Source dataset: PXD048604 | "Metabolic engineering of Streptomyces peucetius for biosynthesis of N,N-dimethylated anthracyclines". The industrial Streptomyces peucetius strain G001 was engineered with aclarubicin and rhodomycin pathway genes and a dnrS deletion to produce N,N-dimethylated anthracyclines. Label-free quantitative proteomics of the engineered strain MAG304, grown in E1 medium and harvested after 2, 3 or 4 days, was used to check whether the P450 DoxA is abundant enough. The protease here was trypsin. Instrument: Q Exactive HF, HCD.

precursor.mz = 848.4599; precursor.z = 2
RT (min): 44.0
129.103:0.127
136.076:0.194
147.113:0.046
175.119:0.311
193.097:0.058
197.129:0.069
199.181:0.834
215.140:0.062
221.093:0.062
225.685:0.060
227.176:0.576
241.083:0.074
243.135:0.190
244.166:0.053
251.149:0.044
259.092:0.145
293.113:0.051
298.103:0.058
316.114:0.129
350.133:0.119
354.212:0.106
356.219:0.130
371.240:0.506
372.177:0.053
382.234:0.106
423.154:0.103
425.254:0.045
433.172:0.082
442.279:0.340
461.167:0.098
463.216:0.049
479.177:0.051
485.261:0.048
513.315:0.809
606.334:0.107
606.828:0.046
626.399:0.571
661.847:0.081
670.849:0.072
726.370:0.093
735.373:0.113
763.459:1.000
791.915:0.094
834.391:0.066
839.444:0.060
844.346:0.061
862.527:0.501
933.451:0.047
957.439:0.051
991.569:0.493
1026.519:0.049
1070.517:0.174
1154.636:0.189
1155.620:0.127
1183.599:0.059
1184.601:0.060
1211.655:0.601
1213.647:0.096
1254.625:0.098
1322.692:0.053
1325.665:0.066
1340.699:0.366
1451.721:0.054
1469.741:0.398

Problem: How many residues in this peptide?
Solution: It has 15 residues.

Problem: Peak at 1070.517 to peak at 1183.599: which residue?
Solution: The spacing of 113.082 matches leucine or isoleucine (L/I), whose residue mass is 113.084.

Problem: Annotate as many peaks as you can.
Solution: 136.076 [imm Y], 175.119 [y1], 193.097 [GY-CO internal], 197.129 [PV internal], 199.181 [a2], 215.140 [LE-CO internal], 221.093 [GY internal], 227.176 [b2], 241.083 [EE-H2O internal], 243.135 [LE internal], 251.149 [HI internal], 259.092 [EE internal], 293.113 [YE internal], 298.103 [EEG-H2O internal], 316.114 [EEG internal], 350.133 [EGY internal], 354.212 [y3-NH3], 356.219 [b3], 371.240 [y3], 372.177 [LEE internal], 382.234 [y7^2+], 425.254 [y4-NH3], 442.279 [y4], 479.177 [EEGY internal], 485.261 [b4], 513.315 [y5], 606.334 [y11^2+], 626.399 [y6], 661.847 [y12-H2O^2+], 670.849 [y12^2+], 726.370 [y13-H2O^2+], 735.373 [y13^2+], 763.459 [y7], 791.915 [y14^2+], 834.391 [b7], 862.527 [y8], 933.451 [b8], 991.569 [y9], 1070.517 [b9], 1154.636 [y10], 1183.599 [b10], 1184.601 [b10 isotope], 1211.655 [y11], 1322.692 [y12-H2O], 1325.665 [b12], 1340.699 [y12], 1451.721 [y13-H2O], 1469.741 [y13]

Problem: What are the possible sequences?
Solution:
1. LLEEGYEVHIAAPVR	secure

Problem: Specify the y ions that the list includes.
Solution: y1, y3, y4, y5, y6, y7, y8, y9, y10, y11, y12, y13 and y14.